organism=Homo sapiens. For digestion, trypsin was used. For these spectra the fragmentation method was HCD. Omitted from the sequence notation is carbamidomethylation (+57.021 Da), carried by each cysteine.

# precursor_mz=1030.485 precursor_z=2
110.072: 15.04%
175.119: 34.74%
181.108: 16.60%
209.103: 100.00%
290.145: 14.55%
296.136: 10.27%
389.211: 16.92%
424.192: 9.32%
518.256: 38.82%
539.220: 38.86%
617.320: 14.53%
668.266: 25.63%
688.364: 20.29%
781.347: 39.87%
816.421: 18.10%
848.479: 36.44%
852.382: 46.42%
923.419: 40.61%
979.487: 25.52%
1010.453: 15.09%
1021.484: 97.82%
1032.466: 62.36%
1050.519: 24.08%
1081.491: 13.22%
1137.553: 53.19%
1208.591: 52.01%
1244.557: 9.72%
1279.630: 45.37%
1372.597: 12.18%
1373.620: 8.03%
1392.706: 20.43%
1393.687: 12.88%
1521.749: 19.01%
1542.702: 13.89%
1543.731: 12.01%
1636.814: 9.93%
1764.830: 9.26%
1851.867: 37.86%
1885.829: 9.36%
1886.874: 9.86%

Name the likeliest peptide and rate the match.
HASQDELAASAYQAVEVDR 0.99

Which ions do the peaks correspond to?
- 175.119: y1
- 290.145: y2
- 389.211: y3
- 518.256: y4
- 617.320: y5
- 688.364: y6
- 816.421: y7
- 979.487: y8
- 1050.519: y9
- 1137.553: y10
- 1208.591: y11
- 1279.630: y12
- 1392.706: y13
- 1521.749: y14
- 1764.830: y16
- 1851.867: y17
- 209.103: b2
- 296.136: b3
- 424.192: b4
- 539.220: b5
- 668.266: b6
- 781.347: b7
- 852.382: b8
- 923.419: b9
- 1010.453: b10
- 1081.491: b11
- 1244.557: b12
- 1372.597: b13
- 1542.702: b15
- 1885.829: b18
- 181.108: a2
- 1021.484: prec-H2O 2+
- 110.072: imm. H

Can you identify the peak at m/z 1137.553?
m/z 1137.553 corresponds to y10, i.e. the last 10 residues (SAYQAVEVDR), charge 1+.

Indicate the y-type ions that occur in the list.
y1, y2, y3, y4, y5, y6, y7, y8, y9, y10, y11, y12, y13, y14, y16 and y17.